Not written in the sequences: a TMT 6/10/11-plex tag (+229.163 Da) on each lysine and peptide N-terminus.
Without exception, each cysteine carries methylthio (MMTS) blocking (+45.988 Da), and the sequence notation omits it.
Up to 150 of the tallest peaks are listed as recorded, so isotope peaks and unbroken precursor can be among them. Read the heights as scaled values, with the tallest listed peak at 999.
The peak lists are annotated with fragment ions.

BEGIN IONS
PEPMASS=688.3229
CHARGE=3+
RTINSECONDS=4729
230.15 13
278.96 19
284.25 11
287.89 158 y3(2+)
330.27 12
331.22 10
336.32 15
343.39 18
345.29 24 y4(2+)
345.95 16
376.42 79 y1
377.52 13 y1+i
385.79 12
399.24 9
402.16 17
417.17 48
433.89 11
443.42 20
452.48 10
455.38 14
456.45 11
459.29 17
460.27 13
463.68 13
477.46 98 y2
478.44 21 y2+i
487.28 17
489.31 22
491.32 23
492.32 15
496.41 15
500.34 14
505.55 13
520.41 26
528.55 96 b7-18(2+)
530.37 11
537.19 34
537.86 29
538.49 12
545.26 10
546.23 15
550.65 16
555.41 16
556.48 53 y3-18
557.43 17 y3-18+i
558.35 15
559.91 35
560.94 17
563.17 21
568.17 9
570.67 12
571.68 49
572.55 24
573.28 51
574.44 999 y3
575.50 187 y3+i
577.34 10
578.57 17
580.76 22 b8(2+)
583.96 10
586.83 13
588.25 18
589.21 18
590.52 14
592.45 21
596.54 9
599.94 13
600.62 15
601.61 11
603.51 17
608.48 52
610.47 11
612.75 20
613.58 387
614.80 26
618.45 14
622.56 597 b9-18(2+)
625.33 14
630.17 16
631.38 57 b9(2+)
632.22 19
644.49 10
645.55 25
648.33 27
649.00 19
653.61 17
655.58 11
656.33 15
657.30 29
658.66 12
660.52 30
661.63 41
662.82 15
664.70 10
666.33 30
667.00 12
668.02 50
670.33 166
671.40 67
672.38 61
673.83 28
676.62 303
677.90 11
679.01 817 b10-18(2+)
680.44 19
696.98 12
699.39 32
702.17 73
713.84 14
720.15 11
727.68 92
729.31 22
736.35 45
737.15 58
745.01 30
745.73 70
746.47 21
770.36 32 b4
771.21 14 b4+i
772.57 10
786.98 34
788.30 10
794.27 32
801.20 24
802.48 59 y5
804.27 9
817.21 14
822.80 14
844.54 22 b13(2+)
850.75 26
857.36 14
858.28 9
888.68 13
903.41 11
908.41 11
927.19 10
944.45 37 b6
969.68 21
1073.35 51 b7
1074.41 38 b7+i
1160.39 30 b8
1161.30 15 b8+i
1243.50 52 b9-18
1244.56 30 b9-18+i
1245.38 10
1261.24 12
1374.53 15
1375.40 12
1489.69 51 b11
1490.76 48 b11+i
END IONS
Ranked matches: {"ICECSSESTLDPTK": 0.99}
Modifications: only the fixed ones
Elemental formula: C78[13C]8H145N17[15N]2O30S4
Theoretical neutral mass: 2061.9497 Da
Mass error: -1.4 ppm
Bonds covered: 9 of 13
Taxon: Homo sapiens
Observed mass: 2061.947 Da
Specificity: one end was not made by the enzyme

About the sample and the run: The analysed material came from Homo sapiens. Digested with trypsin. Acquisition: CID on Orbitrap Fusion Lumos. Expect fragment mass errors of up to 0.5 m/z.